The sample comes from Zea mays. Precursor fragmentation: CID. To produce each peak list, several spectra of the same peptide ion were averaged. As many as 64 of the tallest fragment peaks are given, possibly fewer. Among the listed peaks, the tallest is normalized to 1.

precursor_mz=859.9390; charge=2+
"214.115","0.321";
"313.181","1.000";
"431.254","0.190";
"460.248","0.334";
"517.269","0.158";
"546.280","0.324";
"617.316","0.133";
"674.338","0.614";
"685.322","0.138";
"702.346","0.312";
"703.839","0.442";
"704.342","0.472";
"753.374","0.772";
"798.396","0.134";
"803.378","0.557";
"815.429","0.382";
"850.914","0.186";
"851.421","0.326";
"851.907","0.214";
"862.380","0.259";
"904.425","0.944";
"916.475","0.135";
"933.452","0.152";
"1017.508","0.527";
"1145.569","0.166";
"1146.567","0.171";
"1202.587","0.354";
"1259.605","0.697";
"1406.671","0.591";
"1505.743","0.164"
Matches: {"NVVFGGQLTEGADGLNK": 0.99}
Molecular formula: C74H119N21O26; Monoisotopic mass: 1717.8635 Da; Stretches of unproven order: N1-V2, G14-K17
Fragment assignments: 214.115 b(2)+; 313.181 b(3)+; 431.254 y(4)+; 460.248 b(4)+; 517.269 b(5)+; 546.280 y(5)+; 617.316 y(6)+; 674.338 y(7)+; 685.322 b(7)-NH3+; 702.346 b(7)+; 703.839 y(14)++; 704.342 y(14)++ M+1; 753.374 y(15)++; 798.396 b(8)-NH3+; 803.378 y(8)+; 815.429 b(8)+; 850.914 prec-H2O++; 851.421 prec-NH3++; 904.425 y(9)+; 916.475 b(9)+; 1017.508 y(10)+; 1145.569 y(11)+; 1146.567 y(11)+ M+1; 1202.587 y(12)+; 1259.605 y(13)+; 1406.671 y(14)+; 1505.743 y(15)+